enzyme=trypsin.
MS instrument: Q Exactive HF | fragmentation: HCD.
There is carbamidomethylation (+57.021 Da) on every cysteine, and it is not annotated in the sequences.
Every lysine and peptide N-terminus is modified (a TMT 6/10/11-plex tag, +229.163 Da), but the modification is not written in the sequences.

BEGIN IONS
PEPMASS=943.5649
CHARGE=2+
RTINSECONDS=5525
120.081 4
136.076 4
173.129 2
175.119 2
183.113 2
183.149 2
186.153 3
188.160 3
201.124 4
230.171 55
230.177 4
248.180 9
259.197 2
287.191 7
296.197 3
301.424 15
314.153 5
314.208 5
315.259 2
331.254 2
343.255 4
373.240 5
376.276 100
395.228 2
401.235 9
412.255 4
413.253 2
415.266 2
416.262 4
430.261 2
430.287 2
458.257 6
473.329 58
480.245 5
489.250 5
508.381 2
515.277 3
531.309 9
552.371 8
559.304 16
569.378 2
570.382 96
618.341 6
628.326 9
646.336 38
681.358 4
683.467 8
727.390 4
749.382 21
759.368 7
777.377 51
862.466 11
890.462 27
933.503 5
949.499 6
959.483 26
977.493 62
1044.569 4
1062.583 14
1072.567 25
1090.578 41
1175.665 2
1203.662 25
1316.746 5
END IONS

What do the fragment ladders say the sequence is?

In neutral form, the 2+ precursor at m/z 943.5649 has a mass of 1885.115 Da.

Reading the y ions from the C-terminus, with water plus a proton (19.018) as the start:
y1 376.276: +357.258 = K(+229.16)
y2 473.329: +97.053 = P
y3 570.382: +97.053 = P
y4 683.467: +113.085 = L/I
MH+ exceeds the last y ion by 1202.66, corresponding to residues not identified by this step

b series, N-terminal end first, starting from the mass of a proton (1.007):
b1 287.191: +286.184 = G with the terminal +229.16
b2 401.235: +114.044 = N
b3 458.257: +57.022 = G
b4 559.304: +101.047 = T
b5 646.336: +87.032 = S
b6 777.377: +131.041 = M
b7 890.462: +113.085 = L/I
b8 977.493: +87.031 = S
b9 1090.578: +113.085 = L/I
b10 1203.662: +113.084 = L/I
b11 1316.746: +113.084 = L/I
The gap from the last b ion to the whole peptide (MH+, less water) is 551.37, which corresponds to residues not identified by this step

Sequence matched: GNGTSMISLIIPPK (theoretical mass 1885.111 Da). Caveat: nothing in these steps tells L from I.

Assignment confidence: firm, 99%
What each peak is: {"int(IS-28)": 173.13, "int(IS-18)": 183.11, "int(IS)": 201.12, "cleaved tag": 230.17, "a1": 259.20, "b1": 287.19, "int(ISL-18)": 296.20, "int(ISL)": 314.21, "a2": 373.24, "y1": 376.28, "b2": 401.24, "a3": 430.26, "b3": 458.26, "y2": 473.33, "a4": 531.31, "y3-18": 552.37, "b4": 559.30, "y3": 570.38, "a5": 618.34, "b5-18": 628.33, "b5": 646.34, "y4": 683.47, "a6": 749.38, "b6-18": 759.37, "b6": 777.38, "a7": 862.47, "b7": 890.46, "a8": 949.50, "b8-18": 959.48, "b8": 977.49, "a9": 1062.58, "b9-18": 1072.57, "b9": 1090.58, "a10": 1175.67, "b10": 1203.66, "b11": 1316.75}